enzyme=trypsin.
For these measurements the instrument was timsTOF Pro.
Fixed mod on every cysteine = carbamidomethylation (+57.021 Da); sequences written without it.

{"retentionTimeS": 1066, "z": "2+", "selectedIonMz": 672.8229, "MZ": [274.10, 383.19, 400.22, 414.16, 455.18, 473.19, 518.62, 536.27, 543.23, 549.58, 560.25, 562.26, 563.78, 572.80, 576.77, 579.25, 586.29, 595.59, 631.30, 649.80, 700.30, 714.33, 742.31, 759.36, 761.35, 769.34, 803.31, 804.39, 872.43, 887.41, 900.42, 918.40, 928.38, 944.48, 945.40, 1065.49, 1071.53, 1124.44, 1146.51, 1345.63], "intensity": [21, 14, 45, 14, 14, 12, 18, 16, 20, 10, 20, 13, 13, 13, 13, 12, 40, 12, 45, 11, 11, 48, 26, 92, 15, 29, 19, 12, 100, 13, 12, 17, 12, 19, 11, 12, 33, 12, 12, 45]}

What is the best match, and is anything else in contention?
SDAQALQACPQR
Est. probability: 0.99

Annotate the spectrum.
274.10 = b3+ | 383.19 = y3-NH3+ | 400.22 = y3+ | 455.18 = b5-H2O+ | 473.19 = b5+ | 536.27 = y9++ | 543.23 = y4-NH3+ | 560.25 = y4+ | 586.29 = b6+ | 631.30 = y5+ | 714.33 = b7+ | 742.31 = y6-NH3+ | 759.36 = y6+ | 872.43 = y7+ | 928.38 = b9-NH3+ | 945.40 = b9+ | 1071.53 = y9+

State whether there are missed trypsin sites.
No site was missed.